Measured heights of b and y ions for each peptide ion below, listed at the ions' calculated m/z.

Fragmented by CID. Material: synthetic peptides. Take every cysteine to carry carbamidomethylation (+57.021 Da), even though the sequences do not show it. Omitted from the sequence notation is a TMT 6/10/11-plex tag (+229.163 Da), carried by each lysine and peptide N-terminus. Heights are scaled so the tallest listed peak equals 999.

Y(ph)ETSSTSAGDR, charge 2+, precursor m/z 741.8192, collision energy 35
290.146	10	y2
303.646	10	y6^2
347.167	50	y3
390.678	20	y8^2
418.204	70	y4
473.200	70	b1
505.237	110	y5
602.242	130	b2
606.284	120	y6
693.316	999	y7
703.290	140	b3
780.348	100	y8
790.322	40	b4
877.354	30	b5
881.396	160	y9
978.402	40	b6
1010.439	90	y10
1065.434	10	b7
1136.471	20	b8
1193.492	40	b9
1308.519	370	b10

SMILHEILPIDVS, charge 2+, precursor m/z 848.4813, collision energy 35
448.243	10	b2
470.760	170	b6^2
527.302	310	b7^2
530.282	290	y5
561.327	50	b3
583.844	410	b8^2
632.370	110	b9^2
643.366	100	y6
674.411	140	b4
688.912	120	b10^2
746.426	999	b11^2
795.960	729	b12^2
811.470	90	b5
885.493	10	y8
940.512	120	b6
1022.552	20	y9
1053.596	310	b7
1166.681	909	b8

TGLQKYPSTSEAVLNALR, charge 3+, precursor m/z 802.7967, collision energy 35
331.218	62	b1
343.221	47	y6^2
359.240	31	y3
388.239	62	b2
473.283	187	y4
493.824	702	b5^2
501.323	125	b3
537.301	31	y10^2
575.355	999	b6^2
580.817	31	y11^2
586.367	109	y5
629.382	156	b4
667.398	250	b8^2
685.436	109	y6
710.875	47	y13^2
717.922	156	b9^2
756.473	437	y7
761.438	297	b10^2
825.959	375	b11^2
861.477	531	b12^2
885.515	109	y8
889.504	156	y14^2
911.012	546	b13^2
953.533	203	y15^2
967.554	250	b14^2
972.547	172	y9
986.640	62	b5
1010.075	31	y16^2
1024.575	250	b15^2
1038.586	421	y17^2
1060.094	375	b16^2
1073.595	172	y10
1116.636	343	b17^2
1149.703	109	b6
1160.627	109	y11
1257.680	780	y12
1420.743	109	y13

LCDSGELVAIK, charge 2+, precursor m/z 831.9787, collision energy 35
343.254	130	b1
376.276	460	y1
489.360	280	y2
503.285	110	b2
560.397	500	y3
618.312	999	b3
659.465	210	y4
660.855	50	y10^2
705.344	100	b4
762.365	70	b5
772.549	230	y5
891.408	430	b6
901.592	40	y6
958.613	120	y7
1004.492	400	b7
1045.646	829	y8
1103.560	470	b8
1160.672	110	y9
1174.598	430	b9
1287.682	280	b10
1320.703	210	y10

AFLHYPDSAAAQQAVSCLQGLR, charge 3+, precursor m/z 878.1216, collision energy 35
288.203	20	y2
301.207	40	b1
345.224	160	y3
349.713	60	b4^2
373.703	10	y6^2
431.245	70	b5^2
448.276	70	b2
479.771	30	b6^2
502.271	40	y9^2
537.284	20	b7^2
561.360	120	b3
580.801	60	b8^2
586.367	40	y5
616.319	20	b9^2
630.330	40	y11^2
665.848	30	y12^2
698.419	40	b4
701.367	100	y13^2
736.886	60	y14^2
746.398	340	y6
780.402	50	y15^2
833.430	999	y7
837.915	110	y16^2
850.933	659	b14^2
861.482	490	b5
900.468	619	b15^2
932.498	569	y8
943.984	190	b16^2
958.535	60	b6
1003.535	599	y9
1023.999	80	b17^2
1073.562	90	b7
1080.541	290	b18^2
1093.045	40	y20^2
1131.594	380	y10
1160.594	40	b8
1166.579	20	y21^2
1173.081	70	b20^2
1229.623	240	b21^2
1231.631	150	b9
1259.652	210	y11
1302.668	80	b10
1330.690	170	y12
1373.705	90	b11
1401.727	70	y13
1472.764	20	y14
1501.764	30	b12
1559.796	40	y15
1771.876	40	y17